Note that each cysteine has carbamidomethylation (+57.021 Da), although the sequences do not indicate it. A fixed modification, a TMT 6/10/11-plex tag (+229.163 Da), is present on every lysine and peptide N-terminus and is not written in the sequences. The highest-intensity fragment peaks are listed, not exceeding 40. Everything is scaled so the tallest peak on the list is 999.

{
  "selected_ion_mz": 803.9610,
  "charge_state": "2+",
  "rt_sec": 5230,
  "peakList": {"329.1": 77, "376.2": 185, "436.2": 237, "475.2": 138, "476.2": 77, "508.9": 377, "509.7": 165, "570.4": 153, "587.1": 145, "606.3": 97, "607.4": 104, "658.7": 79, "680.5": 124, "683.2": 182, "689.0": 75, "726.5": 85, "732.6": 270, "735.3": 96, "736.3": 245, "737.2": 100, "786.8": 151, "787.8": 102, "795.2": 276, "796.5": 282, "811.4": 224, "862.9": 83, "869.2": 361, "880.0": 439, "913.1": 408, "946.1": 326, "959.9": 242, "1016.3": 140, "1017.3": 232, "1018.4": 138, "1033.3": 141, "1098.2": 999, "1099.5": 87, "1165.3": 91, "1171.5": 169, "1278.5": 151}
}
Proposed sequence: VIQIIPYDFNR (confidence 99%)
Modified residues: only the fixed ones | Theoretical neutral mass: 1605.9082 Da | Error: -0.4 ppm | Matched intensity: 23% | Bonds covered: 6 of 10 | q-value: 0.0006 | Protein: Receptor-type tyrosine-protein phosphatase epsilon (Ptpre, P49446) | Location: 456-466 | Organism: Mus musculus
Matched peaks:
436.2: y3
811.4: y6
1165.3: y9
1278.5: y10
329.1: b1
570.4: b3
683.2: b4
796.5: b5
1171.5: b8
795.2: precursor-H2O(2+)

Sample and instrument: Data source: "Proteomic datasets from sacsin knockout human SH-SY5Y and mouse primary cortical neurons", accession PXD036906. Species: Mus musculus. Protease used: trypsin. Fragmentation | CID. Fragment tolerance: 0.5 m/z.